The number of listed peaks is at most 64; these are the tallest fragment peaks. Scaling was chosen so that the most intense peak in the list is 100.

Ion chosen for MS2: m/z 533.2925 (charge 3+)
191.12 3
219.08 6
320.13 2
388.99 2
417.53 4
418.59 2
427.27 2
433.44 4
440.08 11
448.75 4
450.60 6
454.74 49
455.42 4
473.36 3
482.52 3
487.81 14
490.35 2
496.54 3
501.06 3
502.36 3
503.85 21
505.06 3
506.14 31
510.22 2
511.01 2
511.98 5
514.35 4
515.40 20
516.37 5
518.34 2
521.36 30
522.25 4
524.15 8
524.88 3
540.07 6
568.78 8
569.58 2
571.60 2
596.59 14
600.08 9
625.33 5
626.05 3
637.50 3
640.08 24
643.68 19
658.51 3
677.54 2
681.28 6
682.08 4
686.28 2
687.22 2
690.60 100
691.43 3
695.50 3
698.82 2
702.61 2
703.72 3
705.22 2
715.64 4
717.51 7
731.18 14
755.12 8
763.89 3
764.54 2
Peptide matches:
  AFTSLSLYM[Oxidation]KPPVK, 0.99
Mods: oxidation on M9 | Precursor mass error: -1.8 ppm | Backbone bonds with an ion: 3 of 13 | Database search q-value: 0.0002 | Organism: Homo sapiens | Neutral mass: 1596.856 Da | Order taken from the database: A1-F2, L5-K14
Assignments: y12++ at 690.60 | y12-H2O+++ at 454.74 | y11++ at 640.08 | y10++ at 596.59 | y4 or y7++ at 440.08 | y13-H2O++ at 755.12 | b2 at 219.08 | a2 at 191.12 | b3 at 320.13

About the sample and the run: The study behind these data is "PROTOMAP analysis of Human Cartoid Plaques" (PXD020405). The sample was prepared from Homo sapiens. Conditions of this sample: material: carotid atherosclerotic plaque tissue; clinical group: carotid atherosclerosis; method: SDS-PAGE in-gel tryptic digest, label-free LC-MS/MS; fraction: gel band 2. The proteins underwent trypsin digestion. The fragmentation method was CID. The fragment scans are low resolution (about ±0.5 m/z).